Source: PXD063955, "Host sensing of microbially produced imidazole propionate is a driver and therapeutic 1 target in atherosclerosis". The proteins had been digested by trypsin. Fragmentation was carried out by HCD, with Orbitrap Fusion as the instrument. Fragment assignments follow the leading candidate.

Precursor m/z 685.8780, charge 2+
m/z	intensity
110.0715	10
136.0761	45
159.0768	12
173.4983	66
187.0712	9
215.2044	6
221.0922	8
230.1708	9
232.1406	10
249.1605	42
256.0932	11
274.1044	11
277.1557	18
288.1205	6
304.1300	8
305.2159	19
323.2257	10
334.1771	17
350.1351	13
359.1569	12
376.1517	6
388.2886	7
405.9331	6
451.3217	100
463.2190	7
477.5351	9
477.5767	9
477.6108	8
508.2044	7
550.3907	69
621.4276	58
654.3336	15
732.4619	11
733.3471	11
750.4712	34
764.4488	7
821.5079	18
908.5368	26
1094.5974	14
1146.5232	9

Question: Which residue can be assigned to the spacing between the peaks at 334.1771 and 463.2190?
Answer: Measured gap 129.0419 versus residue mass 129.0426: a match to glutamate (E).

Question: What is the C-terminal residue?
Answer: Lysine (K).

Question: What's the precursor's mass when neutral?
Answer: Neutral mass: 1369.741 Da; formula: (m/z − 1.00728) × 2.

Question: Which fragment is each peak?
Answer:
451.3217  y1
550.3907  y2
621.4276  y3
136.0761  imm. Y
249.1605  a2
750.4712  y4
908.5368  y6
305.2159  whole tag
821.5079  y5
277.1557  b2
334.1771  b3
1094.5974  y8
350.1351  int. YGE
359.1569  int. SAEA
159.0768  int. SA
256.0932  int. GES-H2O
274.1044  int. GES
732.4619  y4-H2O
187.0712  int. GE
221.0922  int. YG
463.2190  b4
288.1205  int. ESA

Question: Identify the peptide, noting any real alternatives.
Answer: IYGESAEAVK[+304.2071]
Estimated confidence: very high